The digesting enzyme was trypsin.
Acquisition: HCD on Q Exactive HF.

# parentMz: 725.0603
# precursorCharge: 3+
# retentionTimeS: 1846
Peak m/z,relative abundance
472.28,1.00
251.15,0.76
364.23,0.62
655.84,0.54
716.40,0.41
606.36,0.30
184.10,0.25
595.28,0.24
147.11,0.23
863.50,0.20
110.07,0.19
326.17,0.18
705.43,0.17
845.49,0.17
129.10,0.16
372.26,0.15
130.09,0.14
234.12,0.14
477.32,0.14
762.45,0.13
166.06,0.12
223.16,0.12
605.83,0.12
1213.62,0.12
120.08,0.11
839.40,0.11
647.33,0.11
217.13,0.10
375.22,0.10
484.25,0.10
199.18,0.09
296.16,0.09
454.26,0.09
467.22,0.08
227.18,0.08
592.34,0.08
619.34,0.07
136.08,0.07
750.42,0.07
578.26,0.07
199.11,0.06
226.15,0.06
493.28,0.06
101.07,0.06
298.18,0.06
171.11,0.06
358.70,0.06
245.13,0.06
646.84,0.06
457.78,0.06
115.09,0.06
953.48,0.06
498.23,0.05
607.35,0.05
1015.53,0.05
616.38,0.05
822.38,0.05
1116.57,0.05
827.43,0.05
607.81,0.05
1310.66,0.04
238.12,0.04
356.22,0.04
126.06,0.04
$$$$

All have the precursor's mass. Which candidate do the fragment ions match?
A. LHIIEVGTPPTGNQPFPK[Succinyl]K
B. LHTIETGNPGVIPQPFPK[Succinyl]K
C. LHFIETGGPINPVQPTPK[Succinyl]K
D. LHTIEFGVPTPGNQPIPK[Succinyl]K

Answer A: LHIIEVGTPPTGNQPFPK[Succinyl]K.

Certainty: firm
Fragment ions:
101.07 immonium Q
110.07 immonium H
120.08 immonium F
129.10 y1-H2O
130.09 y1-NH3
147.11 y1
171.11 internal-TP-CO
199.11 internal-TP
199.18 internal-II-CO
217.13 internal-PF-CO
223.16 a2
227.18 internal-II
245.13 internal-PF
251.15 b2
296.16 internal-TPP
298.18 internal-PK[Succinyl]-CO
326.17 internal-PK[Succinyl]
356.22 internal-IIE
358.70 y5++
364.23 b3
375.22 y2
454.26 y3-H2O
467.22 internal-PPTGN
472.28 y3
477.32 b4
493.28 internal-HIIE
498.23 internal-PTGNQ
595.28 internal-PPTGNQ
606.36 b5
619.34 y4
646.84 y11-H2O++
647.33 y11-NH3++
655.84 y11++
705.43 b6
716.40 y5
762.45 b7
827.43 y6-NH3
845.49 b8-H2O
863.50 b8
1015.53 y8
1116.57 y9
1213.62 y10
1310.66 y11